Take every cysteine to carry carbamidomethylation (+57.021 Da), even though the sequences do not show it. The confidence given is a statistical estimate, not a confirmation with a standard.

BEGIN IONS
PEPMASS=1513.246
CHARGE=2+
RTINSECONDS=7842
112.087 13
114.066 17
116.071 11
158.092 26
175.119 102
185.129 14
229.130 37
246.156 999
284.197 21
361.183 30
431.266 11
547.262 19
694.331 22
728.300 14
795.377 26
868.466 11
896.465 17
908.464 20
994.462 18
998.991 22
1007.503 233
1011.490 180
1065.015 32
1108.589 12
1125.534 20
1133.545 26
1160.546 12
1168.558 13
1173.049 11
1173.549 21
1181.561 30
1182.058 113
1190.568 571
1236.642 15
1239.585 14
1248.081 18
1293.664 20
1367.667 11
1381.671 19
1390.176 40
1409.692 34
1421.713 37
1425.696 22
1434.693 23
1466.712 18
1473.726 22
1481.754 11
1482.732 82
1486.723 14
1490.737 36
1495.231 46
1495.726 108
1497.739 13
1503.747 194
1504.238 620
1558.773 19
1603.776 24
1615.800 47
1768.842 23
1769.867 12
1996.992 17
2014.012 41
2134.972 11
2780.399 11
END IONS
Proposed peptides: {"ALVFVDNHDNQRGHGAGGASILTFWDAR at M+1": 0.90}
Modifications: none
Elemental formula: C133H198N42O40
Bonds covered: 22 of 27
Precursor neutral mass: 3024.477 Da (M+1 peak)
Order not shown by the fragments: A1-L2, Q11-R12, G15-A16, G18-A19, S20-I21
Peak identities: 112.087 (immonium R-17); 158.092 (y1-17); 175.119 (y1); 185.129 (b2); 229.130 (y2-17); 246.156 (y2); 284.197 (b3); 361.183 (y3); 431.266 (b4); 547.262 (y4); 694.331 (y5); 795.377 (y6); 868.466 (a8); 896.465 (b8); 908.464 (y7); 994.462 (b9-17); 998.991 (y19-17^2); 1007.503 (y19^2); 1011.490 (b9); 1065.015 (y20^2); 1108.589 (y9); 1125.534 (b10); 1133.545 (y21^2); 1181.561 (y22-18^2); 1182.058 (y22-17^2); 1190.568 (y22^2); 1236.642 (y11); 1248.081 (y23^2); 1293.664 (y12); 1381.671 (b26-17^2); 1390.176 (b26^2); 1409.692 (b12); 1421.713 (y14); 1425.696 (b27^2); 1466.712 (b13); 1503.747 (p-18^2); 1504.238 (p-17^2); 1558.773 (y15); 1603.776 (b14); 1615.800 (y16); 1996.992 (y19-17); 2014.012 (y19)

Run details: The sample was sourced from Homo sapiens. Recorded for this sample: material: stimulated saliva; extract: LysC and trypsin digest; method: nano-LC C18 reversed phase, Q Exactive HF, top12 DDA HCD. enzyme=trypsin. MS2 fragmentation method: HCD.